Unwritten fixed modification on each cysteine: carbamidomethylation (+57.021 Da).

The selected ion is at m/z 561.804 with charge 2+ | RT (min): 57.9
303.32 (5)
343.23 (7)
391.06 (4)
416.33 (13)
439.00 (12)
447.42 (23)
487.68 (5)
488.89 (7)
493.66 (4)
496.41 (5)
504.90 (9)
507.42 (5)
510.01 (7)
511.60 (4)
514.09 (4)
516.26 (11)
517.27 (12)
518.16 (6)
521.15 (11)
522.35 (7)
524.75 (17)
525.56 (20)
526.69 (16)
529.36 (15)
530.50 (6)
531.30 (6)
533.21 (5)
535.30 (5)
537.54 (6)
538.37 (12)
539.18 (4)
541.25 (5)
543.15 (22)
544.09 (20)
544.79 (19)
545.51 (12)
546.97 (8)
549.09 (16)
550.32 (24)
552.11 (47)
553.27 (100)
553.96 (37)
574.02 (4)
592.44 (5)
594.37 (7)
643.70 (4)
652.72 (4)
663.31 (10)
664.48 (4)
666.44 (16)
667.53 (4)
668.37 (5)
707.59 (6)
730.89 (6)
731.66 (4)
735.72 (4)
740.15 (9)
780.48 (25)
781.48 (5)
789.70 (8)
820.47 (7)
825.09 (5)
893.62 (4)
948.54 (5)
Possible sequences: {"NDLNHLLQR": "99%"}
Elemental formula: C47H79N17O15
Matched intensity: 34%
Fragment matches: 303.32 is y2; 343.23 is b3; 416.33 is y3; 447.42 is y7^2+; 504.90 is y8^2+; 529.36 is y4; 530.50 is y4 13C; 553.27 is precursor-18^2+; 594.37 is b5; 666.44 is y5; 667.53 is y5 13C; 780.48 is y6; 781.48 is y6 13C; 820.47 is b7; 893.62 is y7; 948.54 is b8

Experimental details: The sample under study is from Saccharomyces cerevisiae. Sample conditions: material: daughter cells; treatment: alpha-factor synchronization; time: one cell cycle after G1 release; fraction: fraction 14. Enzyme: trypsin. The spectra were recorded on LTQ Orbitrap. Fragment masses are of low resolution, good to about 0.5 m/z.